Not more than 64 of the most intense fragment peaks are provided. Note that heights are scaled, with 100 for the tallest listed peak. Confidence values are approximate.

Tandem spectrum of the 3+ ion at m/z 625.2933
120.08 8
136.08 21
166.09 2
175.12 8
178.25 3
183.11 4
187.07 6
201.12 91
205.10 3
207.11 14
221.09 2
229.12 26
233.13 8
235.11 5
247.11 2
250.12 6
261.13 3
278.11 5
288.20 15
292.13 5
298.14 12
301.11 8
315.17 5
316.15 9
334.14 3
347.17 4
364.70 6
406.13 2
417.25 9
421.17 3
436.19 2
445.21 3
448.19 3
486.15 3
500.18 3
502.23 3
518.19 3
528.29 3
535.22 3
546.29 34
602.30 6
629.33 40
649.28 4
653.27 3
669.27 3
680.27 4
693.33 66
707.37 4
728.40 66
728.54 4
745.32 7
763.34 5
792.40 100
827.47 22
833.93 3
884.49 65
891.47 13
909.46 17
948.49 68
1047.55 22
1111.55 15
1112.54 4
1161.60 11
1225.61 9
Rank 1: DLSFGENYGVVM(+15.99)EELR
Match confidence: 99%
PTMs: oxidation on M12
Precursor mass error: +0.9 ppm
Intensity explained: 90%
Bond coverage: 12 of 15
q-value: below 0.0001
Taxon: Staphylococcus aureus
Order not fixed by the main ion series: D1-L2, F4-E6
Explained peaks: 175.12: y1, 288.20: y2, 417.25: y3, 546.29: y4, 693.33: y5, 347.17: y5++, 792.40: y6, 891.47: y7, 948.49: y8, 1111.55: y9, 1225.61: y10, 229.12: b2, 316.15: b3, 649.28: b6, 763.34: b7, 528.29: y4-H2O, 629.33: y5-CH4SO, 315.17: y5-CH4SO++, 728.40: y6-CH4SO, 827.47: y7-CH4SO, 884.49: y8-CH4SO, 1047.55: y9-CH4SO, 1161.60: y10-CH4SO, 298.14: b3-H2O, 445.21: b4-H2O, 502.23: b5-H2O, 745.32: b7-H2O, 201.12: a2, 187.07: int(GE), 205.10: int(FG), 207.11: int(SF-CO), 221.09: int(YG), 235.11: int(SF), 247.11: int(VM(+15.99)), 250.12: int(NY-CO), 278.11: int(NY), 292.13: int(SFG), 301.11: int(GEN), 334.14: int(FGE), 406.13: int(M(+15.99)EE), 448.19: int(FGEN), 120.08: immonium F, 136.08: immonium Y

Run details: Source organism: Staphylococcus aureus. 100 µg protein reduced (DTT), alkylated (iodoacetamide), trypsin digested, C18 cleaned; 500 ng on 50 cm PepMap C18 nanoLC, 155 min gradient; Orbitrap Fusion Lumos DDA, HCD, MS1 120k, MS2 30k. Digestion of the proteins employed trypsin. The instrument was Orbitrap Fusion Lumos.